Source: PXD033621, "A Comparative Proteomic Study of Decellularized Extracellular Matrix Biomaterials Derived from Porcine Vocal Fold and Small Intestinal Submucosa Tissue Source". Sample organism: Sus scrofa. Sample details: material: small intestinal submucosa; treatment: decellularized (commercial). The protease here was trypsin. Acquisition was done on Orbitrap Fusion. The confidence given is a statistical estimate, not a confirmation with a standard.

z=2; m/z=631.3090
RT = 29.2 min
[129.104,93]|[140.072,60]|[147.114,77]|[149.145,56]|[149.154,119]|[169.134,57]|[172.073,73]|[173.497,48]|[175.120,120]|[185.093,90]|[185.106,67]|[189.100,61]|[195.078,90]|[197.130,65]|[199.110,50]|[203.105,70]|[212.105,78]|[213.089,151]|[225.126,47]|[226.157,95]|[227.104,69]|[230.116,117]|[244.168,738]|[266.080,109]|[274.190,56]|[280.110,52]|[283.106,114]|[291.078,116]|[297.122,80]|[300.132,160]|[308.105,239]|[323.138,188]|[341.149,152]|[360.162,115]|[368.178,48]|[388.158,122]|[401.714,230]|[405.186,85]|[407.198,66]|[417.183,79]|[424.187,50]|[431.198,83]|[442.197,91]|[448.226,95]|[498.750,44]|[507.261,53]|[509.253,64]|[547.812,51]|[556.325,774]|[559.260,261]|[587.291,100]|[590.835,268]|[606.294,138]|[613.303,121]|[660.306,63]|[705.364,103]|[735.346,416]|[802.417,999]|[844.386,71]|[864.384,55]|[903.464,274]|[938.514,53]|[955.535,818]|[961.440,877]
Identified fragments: y1 at 147.114; y2 at 244.168; y5 at 606.294; y6 at 705.364; y7 at 802.417; y7^2 at 401.714; y8 at 903.464; y1-H2O at 129.104; y2-H2O at 226.157; y9-H2O^2 at 507.261; b2-H2O at 213.089; b3-H2O at 341.149; b4-H2O at 442.197; a2 at 203.105; int PVM[Dioxidation] at 360.162; int PVM[Dioxidation]A at 431.198; int PVM[Dioxidation]AQ at 559.260
Best match: ETQTPVM[Dioxidation]AQPK
Chance of being right: 90%
Other contenders: -
PTMs: dioxidation on M7 | Chemical formula: C52H88N14O20S | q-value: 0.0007 | Residues the ladder does not order: E1-Q3, M7-Q9